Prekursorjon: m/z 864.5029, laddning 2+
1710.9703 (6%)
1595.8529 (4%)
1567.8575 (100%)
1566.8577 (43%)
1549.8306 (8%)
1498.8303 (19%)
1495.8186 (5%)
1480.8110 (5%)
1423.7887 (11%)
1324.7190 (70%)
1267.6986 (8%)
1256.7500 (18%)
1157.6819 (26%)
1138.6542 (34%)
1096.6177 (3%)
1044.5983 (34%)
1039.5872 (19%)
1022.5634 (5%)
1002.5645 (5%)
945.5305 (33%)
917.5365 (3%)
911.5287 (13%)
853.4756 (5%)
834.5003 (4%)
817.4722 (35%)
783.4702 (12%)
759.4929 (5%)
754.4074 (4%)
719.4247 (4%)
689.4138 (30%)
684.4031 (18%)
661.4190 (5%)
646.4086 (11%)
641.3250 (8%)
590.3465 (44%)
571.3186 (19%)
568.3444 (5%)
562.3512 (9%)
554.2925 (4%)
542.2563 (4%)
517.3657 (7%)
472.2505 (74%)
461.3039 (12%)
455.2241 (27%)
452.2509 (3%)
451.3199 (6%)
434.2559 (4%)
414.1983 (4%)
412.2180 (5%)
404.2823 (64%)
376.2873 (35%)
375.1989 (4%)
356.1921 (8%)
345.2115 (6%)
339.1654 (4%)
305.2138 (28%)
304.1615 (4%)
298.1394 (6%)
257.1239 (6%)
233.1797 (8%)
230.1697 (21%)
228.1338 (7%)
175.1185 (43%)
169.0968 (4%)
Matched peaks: y4 at 472.2505 | y12 at 1324.7190 | b1 at 404.2823 | b3 at 590.3465 | y1 at 175.1185 | b5 at 817.4722 | a1 at 376.2873 | y10 at 1138.6542 | b7 at 1044.5983 | b6 at 945.5305 | b4 at 689.4138 | cleaved tag at 305.2138 | y4-NH3 at 455.2241 | b8 at 1157.6819 | y5 at 571.3186 | y9 at 1039.5872 | y6 at 684.4031 | b9 at 1256.7500 | y8 at 911.5287 | y7 at 783.4702 | b2 at 461.3039 | a3 at 562.3512 | int. VQQ at 356.1921 | y11 at 1267.6986 | int. VQ at 228.1338 | int. QQ at 257.1239 | int. PAE at 298.1394 | a4 at 661.4190 | y9-NH3 at 1022.5634 | y5-NH3 at 554.2925 | y2 at 304.1615 | int. GEVQ at 414.1983 | int. PA at 169.0968 | y3 at 375.1989 | a6 at 917.5365
Top candidate: [+304.2071]-VGEVQQVLVPAER
Posterior probability: 0.99
PTMs: a TMTpro tag on the N-terminus
Share of listed intensity explained: 70%
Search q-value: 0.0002
Source protein: Laminin subunit beta-3 (Lamb3, Q61087)
Protein positions: 1011-1023
Taxon: Mus musculus

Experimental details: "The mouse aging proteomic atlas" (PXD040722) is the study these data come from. Organism(s): Mus musculus. Sample conditions: strain: C57BL/6J; genotype: wild type; mixed in run: ages 6, 15, 24 and 30 months. The proteins underwent trypsin digestion. Instrument for these spectra: Orbitrap Fusion Lumos.